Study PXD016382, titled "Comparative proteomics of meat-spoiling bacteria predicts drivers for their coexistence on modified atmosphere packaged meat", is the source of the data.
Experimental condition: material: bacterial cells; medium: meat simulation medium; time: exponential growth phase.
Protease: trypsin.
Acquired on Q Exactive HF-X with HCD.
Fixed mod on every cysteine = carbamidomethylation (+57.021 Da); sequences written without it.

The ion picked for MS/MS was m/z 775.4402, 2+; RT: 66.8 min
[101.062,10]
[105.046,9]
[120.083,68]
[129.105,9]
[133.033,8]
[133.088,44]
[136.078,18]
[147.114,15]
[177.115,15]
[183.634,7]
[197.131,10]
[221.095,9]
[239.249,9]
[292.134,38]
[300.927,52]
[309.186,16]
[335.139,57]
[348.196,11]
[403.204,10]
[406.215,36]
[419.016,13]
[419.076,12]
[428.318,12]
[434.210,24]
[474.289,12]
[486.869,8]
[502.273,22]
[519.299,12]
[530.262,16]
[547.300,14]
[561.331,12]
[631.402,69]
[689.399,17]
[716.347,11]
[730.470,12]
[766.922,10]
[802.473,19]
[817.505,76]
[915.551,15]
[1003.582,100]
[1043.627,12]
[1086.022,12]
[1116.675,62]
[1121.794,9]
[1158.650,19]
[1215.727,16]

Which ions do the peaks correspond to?
631.402 → y5
730.470 → y6 +V
817.505 → y7 +S
1003.582 → y8 +W
1116.675 → y9 +L
221.095 → b2 +YG
335.139 → b3 +N
434.210 → b4 +V
547.300 → b5 +L
530.262 → b5-NH3
716.347 → b6-NH3
406.215 → a4
519.299 → a5
766.922 → precursor-NH3^2
197.131 → int. VP
120.083 → immonium F
136.078 → immonium Y

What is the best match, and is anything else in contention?
#1 YGNVLWSVPLRVF (99%)

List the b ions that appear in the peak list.
b2, b3, b4 and b5.

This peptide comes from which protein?
NADH:ubiquinone reductase (non-electrogenic) (CKN69_03465, A0A2R7ZTK3, Carnobacterium divergens), residues 421 to 433 (shared; other genes: 1).

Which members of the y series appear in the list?
y5, y6, y7, y8 and y9.